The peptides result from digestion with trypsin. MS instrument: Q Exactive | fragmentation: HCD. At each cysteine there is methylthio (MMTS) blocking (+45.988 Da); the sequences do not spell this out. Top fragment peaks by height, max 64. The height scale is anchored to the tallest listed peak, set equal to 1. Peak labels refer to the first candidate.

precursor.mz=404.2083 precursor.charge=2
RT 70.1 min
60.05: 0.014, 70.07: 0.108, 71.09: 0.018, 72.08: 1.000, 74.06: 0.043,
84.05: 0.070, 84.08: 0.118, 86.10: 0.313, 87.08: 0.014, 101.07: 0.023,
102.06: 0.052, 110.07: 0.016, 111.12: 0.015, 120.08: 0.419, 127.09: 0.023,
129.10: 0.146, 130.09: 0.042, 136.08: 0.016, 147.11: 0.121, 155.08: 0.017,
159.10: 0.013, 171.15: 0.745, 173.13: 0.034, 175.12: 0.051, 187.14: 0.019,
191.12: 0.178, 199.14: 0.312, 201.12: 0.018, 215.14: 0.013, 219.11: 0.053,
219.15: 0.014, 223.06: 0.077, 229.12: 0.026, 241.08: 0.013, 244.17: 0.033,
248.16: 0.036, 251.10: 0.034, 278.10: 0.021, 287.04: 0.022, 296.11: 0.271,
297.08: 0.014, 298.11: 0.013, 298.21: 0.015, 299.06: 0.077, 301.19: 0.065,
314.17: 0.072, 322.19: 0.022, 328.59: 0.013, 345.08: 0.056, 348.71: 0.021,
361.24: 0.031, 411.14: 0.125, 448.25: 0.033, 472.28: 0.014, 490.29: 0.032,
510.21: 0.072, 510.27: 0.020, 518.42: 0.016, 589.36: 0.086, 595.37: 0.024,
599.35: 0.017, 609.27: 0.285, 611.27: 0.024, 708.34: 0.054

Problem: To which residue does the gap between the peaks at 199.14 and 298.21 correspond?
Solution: With a residue mass of 99.07, valine (V) matches the gap of 99.07.

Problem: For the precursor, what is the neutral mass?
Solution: Applying (m/z − 1.00728) × 2 yields 806.402 Da.

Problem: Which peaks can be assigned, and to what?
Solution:
- immonium V, 72.08
- a2, 171.15
- b2, 199.14
- y5, 609.27
- y2, 296.11
- y1-H2O, 129.10
- y3, 411.14
- y1, 147.11
- immonium K-NH3, 84.08
- int(VVD), 314.17
- y4, 510.21
- y6, 708.34
- y1-NH3, 130.09
- y2-H2O, 278.10
- b3, 298.21

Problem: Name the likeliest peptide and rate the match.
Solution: VVVVDCK
Certainty: 0.99
Alternatives: n/a

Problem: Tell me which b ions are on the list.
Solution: b2 and b3.

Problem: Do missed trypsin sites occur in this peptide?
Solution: Missed cleavages: none.

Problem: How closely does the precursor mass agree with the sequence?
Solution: m/z (calc) = 404.2088; error = -1.2 ppm.